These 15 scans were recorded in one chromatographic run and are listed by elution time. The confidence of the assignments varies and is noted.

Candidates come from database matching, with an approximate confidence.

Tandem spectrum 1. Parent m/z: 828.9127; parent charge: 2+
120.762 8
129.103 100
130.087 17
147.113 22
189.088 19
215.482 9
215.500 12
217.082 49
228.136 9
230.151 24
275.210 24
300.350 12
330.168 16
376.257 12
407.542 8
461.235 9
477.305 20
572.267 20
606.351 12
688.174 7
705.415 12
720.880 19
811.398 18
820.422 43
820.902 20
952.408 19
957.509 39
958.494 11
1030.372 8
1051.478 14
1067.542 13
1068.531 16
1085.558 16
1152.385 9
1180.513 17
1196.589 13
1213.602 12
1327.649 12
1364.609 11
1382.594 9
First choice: SELNQQHDVETTKK (99%)
Explained intensity: 76%
Bond coverage: 11 of 13
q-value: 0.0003
Organism: Plasmodium falciparum
Annotation: y1 147.113; y2 275.210; y3 376.257; y4 477.305; y5 606.351; y6 705.415; y8 957.509; y9 1085.558; y10 1213.602; y11 1327.649; y12^2 720.880; b2 217.082; b3 330.168; b5 572.267; b8 952.408; b9 1051.478; b10 1180.513; b12 1382.594; y1-18 129.103; y1-17 130.087; y9-18 1067.542; y9-17 1068.531; y10-17 1196.589; b12-18 1364.609; a2 189.088; internal-LN 228.136; internal-TK 230.151

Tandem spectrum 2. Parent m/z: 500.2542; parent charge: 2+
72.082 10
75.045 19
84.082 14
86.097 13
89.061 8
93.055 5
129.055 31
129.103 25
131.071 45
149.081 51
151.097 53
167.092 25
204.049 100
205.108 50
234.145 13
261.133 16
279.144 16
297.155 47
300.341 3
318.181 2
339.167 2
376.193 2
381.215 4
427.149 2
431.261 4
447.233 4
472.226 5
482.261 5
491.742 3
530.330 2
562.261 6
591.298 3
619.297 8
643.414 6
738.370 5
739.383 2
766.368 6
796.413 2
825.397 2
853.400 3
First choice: RGGNSFFSK (90%)
Explained intensity: 14%
Bond coverage: 4 of 8
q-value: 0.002
Organism: Plasmodium falciparum
Annotation: y2 234.145; y3 381.215; b5 472.226; b6 619.297; b7 766.368; b8 853.400; y1-18 129.103; y8-18 825.397; a6 591.298; a7 738.370; prec-17^2 491.742; immonium K-17 84.082

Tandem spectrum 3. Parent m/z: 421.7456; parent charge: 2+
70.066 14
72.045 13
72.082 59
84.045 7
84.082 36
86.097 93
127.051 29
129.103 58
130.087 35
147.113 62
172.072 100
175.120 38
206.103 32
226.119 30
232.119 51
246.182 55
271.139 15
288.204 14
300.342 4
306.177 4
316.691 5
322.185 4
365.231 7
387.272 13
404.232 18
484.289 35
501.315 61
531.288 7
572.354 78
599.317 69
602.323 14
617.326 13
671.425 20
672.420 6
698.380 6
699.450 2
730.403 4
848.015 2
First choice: GNVANVIR (99%)
Explained intensity: 47%
Bond coverage: 6 of 7
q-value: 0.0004
Organism: Plasmodium falciparum
Annotation: y1 175.120; y2 288.204; y3 387.272; y4 501.315; y5 572.354; y6 671.425; b2 172.072; b3 271.139; y4-17 484.289; immonium V 72.082; immonium L/I 86.097

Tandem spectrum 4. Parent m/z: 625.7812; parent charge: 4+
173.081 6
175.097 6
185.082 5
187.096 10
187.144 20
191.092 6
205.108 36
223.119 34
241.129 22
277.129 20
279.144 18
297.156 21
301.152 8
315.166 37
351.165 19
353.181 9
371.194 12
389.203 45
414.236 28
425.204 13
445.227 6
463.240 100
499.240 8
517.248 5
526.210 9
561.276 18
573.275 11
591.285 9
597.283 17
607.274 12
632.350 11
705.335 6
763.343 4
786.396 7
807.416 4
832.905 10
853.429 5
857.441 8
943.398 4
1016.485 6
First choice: NSNVHYNNYQSYYNNHNVQK (60%)
Annotation: y7 853.429; y8 1016.485; b8 943.398

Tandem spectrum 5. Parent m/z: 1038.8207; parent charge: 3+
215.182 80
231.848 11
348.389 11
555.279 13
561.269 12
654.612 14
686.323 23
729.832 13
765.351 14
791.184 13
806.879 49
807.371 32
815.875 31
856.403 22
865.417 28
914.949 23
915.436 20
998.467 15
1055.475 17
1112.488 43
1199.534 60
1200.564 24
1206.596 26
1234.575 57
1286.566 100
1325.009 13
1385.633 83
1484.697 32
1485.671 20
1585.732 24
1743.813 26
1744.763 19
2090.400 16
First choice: NSYNNRPSTSIHSATVVSSGGNNNTSSSFK (90%)
Explained intensity: 72%
Bond coverage: 12 of 29
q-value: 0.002
Organism: Plasmodium falciparum
Annotation: y5 555.279; y9 998.467; y10 1055.475; y11 1112.488; y12 1199.534; y13 1286.566; y14 1385.633; y15 1484.697; y16 1585.732; y18 1743.813; b11 1234.575; b12^2 686.323; b13^2 729.832; b14^2 765.351; b15^2 815.875; b16^2 865.417; b17^2 914.949; b15-18^2 806.879; b15-17^2 807.371; b16-18^2 856.403

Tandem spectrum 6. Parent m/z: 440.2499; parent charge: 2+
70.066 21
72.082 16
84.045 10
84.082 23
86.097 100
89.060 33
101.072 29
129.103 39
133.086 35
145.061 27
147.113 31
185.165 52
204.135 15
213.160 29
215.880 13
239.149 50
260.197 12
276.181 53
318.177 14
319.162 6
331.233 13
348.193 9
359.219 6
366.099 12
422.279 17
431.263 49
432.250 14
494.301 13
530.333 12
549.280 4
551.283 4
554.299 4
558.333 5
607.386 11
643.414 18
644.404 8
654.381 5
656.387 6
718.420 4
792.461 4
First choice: SGQIYALK (99%)
Explained intensity: 39%
Bond coverage: 7 of 7
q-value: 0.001
Organism: Plasmodium falciparum
Annotation: y1 147.113; y2 260.197; y3 331.233; y4 494.301; y5 607.386; y7 792.461; b2 145.061; y1-18 129.103; y6-17 718.420; internal-IYA 348.193; immonium Q-17 84.045; immonium K-17 84.082; immonium L/I 86.097; immonium Q 101.072

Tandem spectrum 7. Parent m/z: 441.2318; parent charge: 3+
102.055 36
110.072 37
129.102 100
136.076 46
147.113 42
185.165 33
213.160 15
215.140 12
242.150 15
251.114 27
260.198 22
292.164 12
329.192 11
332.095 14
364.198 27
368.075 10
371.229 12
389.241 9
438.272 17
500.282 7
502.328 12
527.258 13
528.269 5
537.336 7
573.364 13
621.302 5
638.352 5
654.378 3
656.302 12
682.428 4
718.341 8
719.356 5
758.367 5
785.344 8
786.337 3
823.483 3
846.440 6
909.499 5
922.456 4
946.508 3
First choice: [+42.0106]-AHLYEEVYKK (99%)
Explained intensity: 59%
Bond coverage: 7 of 9
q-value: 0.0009
Organism: Plasmodium falciparum
Annotation: y1 147.113; y3 438.272; y4 537.336; b2 251.114; b3 364.198; b4 527.258; b5 656.302; b6 785.344; y1-18 129.102; immonium E 102.055; immonium H 110.072; immonium Y 136.076

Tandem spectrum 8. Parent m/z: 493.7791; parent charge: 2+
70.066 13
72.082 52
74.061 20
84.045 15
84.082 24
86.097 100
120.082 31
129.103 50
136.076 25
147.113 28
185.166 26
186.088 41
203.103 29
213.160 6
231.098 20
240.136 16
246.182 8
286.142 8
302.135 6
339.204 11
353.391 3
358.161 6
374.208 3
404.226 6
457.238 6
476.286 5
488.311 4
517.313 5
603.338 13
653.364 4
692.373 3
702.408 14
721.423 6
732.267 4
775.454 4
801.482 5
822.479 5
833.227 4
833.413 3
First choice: ANVVDELVK (99%)
Explained intensity: 62%
Bond coverage: 6 of 8
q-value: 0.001
Organism: Plasmodium falciparum
Annotation: y1 147.113; y2 246.182; y4 488.311; y5 603.338; y6 702.408; y7 801.482; b2 186.088; y1-18 129.103; internal-LV-28 185.166; internal-LV 213.160; internal-DEL 358.161; immonium V 72.082; immonium E-18 84.045; immonium K-17 84.082; immonium L/I 86.097

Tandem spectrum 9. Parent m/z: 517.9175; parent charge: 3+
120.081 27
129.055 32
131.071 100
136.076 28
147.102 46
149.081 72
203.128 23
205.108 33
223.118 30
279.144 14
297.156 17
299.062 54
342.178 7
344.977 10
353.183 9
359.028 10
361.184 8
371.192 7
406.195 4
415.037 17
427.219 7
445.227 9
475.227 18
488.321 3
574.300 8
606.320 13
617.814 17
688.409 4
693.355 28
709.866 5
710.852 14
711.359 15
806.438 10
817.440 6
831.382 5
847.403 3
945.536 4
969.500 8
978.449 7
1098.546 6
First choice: MWIRDEFVNGER (90%)
Explained intensity: 16%
Bond coverage: 6 of 11
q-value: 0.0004
Organism: Plasmodium falciparum
Annotation: y3 361.184; y4 475.227; y5 574.300; y10^2 617.814; y11^2 710.852; b6 831.382; b7 978.449; immonium F 120.081; y11^2 M+1 711.359

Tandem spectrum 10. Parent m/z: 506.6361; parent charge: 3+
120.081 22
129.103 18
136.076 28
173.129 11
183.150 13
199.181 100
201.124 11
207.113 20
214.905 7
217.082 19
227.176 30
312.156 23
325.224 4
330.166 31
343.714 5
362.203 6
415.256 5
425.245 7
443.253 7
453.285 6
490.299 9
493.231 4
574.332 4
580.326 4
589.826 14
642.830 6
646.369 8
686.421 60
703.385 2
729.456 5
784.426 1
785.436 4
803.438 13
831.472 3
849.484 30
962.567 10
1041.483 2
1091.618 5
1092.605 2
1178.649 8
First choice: LIISEIYPVKQSK (99%)
Explained intensity: 81%
Bond coverage: 8 of 12
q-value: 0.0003
Organism: Plasmodium falciparum
Annotation: y3 362.203; y4 490.299; y6 686.421; y6^2 343.714; y7 849.484; y7^2 425.245; y8 962.567; y9 1091.618; y10 1178.649; y10^2 589.826; y11^2 646.369; b2 227.176; y1-18 129.103; y7-18 831.472; a2 199.181; internal-IS-28 173.129; internal-IS 201.124; internal-SE 217.082; internal-ISE-18 312.156; internal-PVK 325.224; internal-ISE 330.166; internal-IISE 443.253; internal-PVKQ 453.285; internal-SEIY 493.231; immonium Y 136.076

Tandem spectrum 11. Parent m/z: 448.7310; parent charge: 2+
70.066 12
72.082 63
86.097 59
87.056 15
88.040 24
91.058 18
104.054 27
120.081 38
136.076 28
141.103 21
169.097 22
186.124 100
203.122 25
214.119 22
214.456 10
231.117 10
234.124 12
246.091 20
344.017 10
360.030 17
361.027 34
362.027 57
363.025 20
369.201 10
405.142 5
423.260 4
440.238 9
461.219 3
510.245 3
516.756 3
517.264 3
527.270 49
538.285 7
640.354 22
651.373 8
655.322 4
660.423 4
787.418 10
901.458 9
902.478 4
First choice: NMIDYLK (85%)
Explained intensity: 23%
Bond coverage: 3 of 6
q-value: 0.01
Organism: Plasmodium falciparum
Annotation: y3 423.260; y4 538.285; y5 651.373; b2 246.091; a1 87.056; immonium L/I 86.097; immonium D 88.040; immonium M 104.054; immonium Y 136.076
Likely interfering peptide: NVVMNFLSAHGR [z=3] - b2 214.119; y3 369.201; y4 440.238; y5 527.270; y6 640.354; y7 787.418; y8 901.458

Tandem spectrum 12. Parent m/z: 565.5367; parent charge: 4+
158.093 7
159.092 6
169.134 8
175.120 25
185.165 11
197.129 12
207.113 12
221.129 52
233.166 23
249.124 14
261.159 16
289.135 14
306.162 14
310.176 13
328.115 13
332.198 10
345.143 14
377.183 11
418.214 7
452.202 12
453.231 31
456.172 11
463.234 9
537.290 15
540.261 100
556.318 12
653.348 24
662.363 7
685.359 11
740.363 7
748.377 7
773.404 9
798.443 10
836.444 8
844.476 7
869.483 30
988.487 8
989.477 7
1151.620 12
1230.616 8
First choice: TFQLEGKPHIPDDQLSFMR (90%)
Explained intensity: 54%
Bond coverage: 8 of 18
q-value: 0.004
Organism: Plasmodium falciparum
Annotation: y1 175.120; y2 306.162; y3 453.231; y4 540.261; y5 653.348; b2 249.124; b3 377.183; b10 1151.620; y1-17 158.093; y2-17 289.135; a2 221.129; internal-PDD 328.115; internal-PDDQ 456.172; internal-HIPD 463.234

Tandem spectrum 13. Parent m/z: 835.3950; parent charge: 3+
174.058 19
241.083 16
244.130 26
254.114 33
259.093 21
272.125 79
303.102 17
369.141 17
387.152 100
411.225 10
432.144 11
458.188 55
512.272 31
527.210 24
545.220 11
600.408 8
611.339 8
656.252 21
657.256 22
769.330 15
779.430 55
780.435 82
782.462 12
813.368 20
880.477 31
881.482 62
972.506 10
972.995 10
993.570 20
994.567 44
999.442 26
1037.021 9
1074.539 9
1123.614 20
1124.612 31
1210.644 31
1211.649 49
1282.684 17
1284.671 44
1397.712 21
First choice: [+42.0106]-MEEETNTQSKPLDDEDINILK (90%)
Explained intensity: 11%
Bond coverage: 7 of 20
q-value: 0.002
Organism: Plasmodium falciparum
Annotation: y5 600.408; y9 1074.539; y11 1284.671; y17^2 972.506; y18^2 1037.021; b1 174.058; b2 303.102; b3 432.144

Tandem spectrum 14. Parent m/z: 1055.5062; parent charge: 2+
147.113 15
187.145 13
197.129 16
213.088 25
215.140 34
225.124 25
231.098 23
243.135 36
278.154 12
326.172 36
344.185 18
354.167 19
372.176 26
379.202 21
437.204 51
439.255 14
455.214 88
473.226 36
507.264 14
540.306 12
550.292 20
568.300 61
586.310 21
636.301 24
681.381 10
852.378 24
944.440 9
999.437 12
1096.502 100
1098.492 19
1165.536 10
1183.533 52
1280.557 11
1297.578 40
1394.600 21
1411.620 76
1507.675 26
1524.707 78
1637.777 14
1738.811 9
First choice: ELETILNNSPFSEEQTMK (99%)
Explained intensity: 81%
Bond coverage: 14 of 17
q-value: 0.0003
Organism: Plasmodium falciparum
Annotation: y1 147.113; y2 278.154; y3 379.202; y4 507.264; y5 636.301; y7 852.378; y9 1096.502; y10 1183.533; y11 1297.578; y12 1411.620; y13 1524.707; y14 1637.777; b2 243.135; b3 372.176; b4 473.226; b5 586.310; y11-17 1280.557; y12-17 1394.600; y13-17 1507.675; b2-18 225.124; b3-18 354.167; b4-18 455.214; b5-18 568.300; b6-18 681.381; a2 215.140; a3 344.185; internal-ET-18 213.088; internal-ET 231.098

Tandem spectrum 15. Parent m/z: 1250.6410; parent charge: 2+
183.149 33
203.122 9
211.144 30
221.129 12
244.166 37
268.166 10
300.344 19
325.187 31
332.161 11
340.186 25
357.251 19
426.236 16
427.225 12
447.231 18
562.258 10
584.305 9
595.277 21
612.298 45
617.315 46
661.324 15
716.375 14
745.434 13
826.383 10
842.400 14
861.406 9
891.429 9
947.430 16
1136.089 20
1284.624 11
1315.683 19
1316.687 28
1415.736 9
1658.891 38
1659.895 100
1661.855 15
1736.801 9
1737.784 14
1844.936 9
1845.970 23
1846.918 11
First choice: VMPLNTGEPFVVQDIDAMSVLPK (90%)
Explained intensity: 23%
Bond coverage: 6 of 22
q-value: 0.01
Organism: Plasmodium falciparum
Annotation: y2 244.166; y3 357.251; y7 745.434; y12 1315.683; y15 1658.891; y17 1844.936; b8 842.400; a2 203.122; y12 M+1 1316.687

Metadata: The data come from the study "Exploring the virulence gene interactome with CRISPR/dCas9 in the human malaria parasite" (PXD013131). organism=Plasmodium falciparum 3D7. Sample conditions: strain: 3D7. Cleavage enzyme: trypsin. Mass spectrometer: Q Exactive HF-X. Fragmentation method: HCD.